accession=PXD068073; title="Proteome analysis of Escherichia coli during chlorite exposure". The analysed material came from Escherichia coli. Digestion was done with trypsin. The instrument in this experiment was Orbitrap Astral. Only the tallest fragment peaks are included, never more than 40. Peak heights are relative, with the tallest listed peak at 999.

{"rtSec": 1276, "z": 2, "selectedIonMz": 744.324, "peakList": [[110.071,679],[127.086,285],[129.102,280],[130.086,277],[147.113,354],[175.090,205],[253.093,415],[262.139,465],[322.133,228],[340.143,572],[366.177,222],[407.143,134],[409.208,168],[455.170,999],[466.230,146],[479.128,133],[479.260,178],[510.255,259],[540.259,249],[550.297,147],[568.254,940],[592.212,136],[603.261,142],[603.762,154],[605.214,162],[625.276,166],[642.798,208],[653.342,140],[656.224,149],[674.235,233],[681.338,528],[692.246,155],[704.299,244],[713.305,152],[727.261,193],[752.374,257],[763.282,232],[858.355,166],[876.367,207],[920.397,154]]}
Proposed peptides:
1. AMHDIIASDTFDK, carrying an aluminium ion in place of three protons (+23.958 Da) at an undetermined site (0.90)
Source protein: Periplasmic chaperone Spy (spy, Q8XDZ4); Organism: Escherichia coli
Fragment matches: 110.071 [H immonium], 129.102 [y1-H2O], 130.086 [y1-NH3], 147.113 [y1], 175.090 [a2], 253.093 [internal HD], 262.139 [y2], 322.133 [b3-H2O], 340.143 [b3], 366.177 [internal HDI], 409.208 [y3], 455.170 [b4], 479.260 [internal HDII], 510.255 [y4], 540.259 [a5], 568.254 [b5], 653.342 [a6], 681.338 [b6], 752.374 [b7], 920.397 [y8]